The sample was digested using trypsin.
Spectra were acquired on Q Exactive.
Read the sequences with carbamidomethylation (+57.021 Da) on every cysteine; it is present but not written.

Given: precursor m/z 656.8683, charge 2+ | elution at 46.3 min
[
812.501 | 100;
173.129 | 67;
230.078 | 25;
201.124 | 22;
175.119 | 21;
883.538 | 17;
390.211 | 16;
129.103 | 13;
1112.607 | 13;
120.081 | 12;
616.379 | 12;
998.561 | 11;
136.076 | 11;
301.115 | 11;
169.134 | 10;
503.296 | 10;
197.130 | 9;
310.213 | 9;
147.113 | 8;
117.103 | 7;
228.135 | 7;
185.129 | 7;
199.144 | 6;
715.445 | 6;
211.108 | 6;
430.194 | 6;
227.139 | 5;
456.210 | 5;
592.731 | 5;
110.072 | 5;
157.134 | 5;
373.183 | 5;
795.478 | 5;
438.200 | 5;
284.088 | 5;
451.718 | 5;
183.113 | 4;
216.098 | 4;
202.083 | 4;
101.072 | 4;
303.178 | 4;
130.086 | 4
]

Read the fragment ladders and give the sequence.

Charge 2+ and m/z 656.8683 put the neutral mass of the precursor at 1311.722 Da.

y series, C-terminal residue first, counted from water plus a proton (19.018):
y1 175.119: +156.101 = R
y2 303.178: +128.059 = Q
y3 390.211: +87.033 = S
y4 503.296: +113.085 = L/I
y5 616.379: +113.083 = L/I
y6 715.445: +99.066 = V
y7 812.501: +97.056 = P
y8 883.538: +71.037 = A
y9 998.561: +115.023 = D
y10 1112.607: +114.046 = N
Last y ion to MH+: 200.12 = possibly L/I + S, or T + V (order not shown)

From a start of one proton (1.007), the b ions read from the N-terminal end:
b2 201.124: +200.117 = possibly L/I + S, or T + V (order not shown)
b4 430.194: +229.070 = possibly D + N (order not shown)

Result: <gap 200.117>NDAPVLLSQR, incomplete where a mass is shown. L is written for L/I.

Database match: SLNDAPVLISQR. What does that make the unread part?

SL accounts for the 200.117 gap (calc. 200.116).
Whole peptide: calculated 1311.715 Da, measured 1311.722.

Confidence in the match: 99%
Fragment assignments: 101.07 imm(Q); 169.13 internal PV-CO; 173.13 a2+; 175.12 y1+; 183.11 b2-H2O+; 197.13 internal PV; 201.12 b2+; 202.08 internal ND-CO; 216.10 internal SQ; 228.14 internal LN; 230.08 internal ND; 301.12 internal NDA; 303.18 y2+; 310.21 internal PVL; 373.18 y3-NH3+; 390.21 y3+; 430.19 b4+; 503.30 y4+; 616.38 y5+; 715.45 y6+; 795.48 y7-NH3+; 812.50 y7+; 883.54 y8+; 998.56 y9+; 1112.61 y10+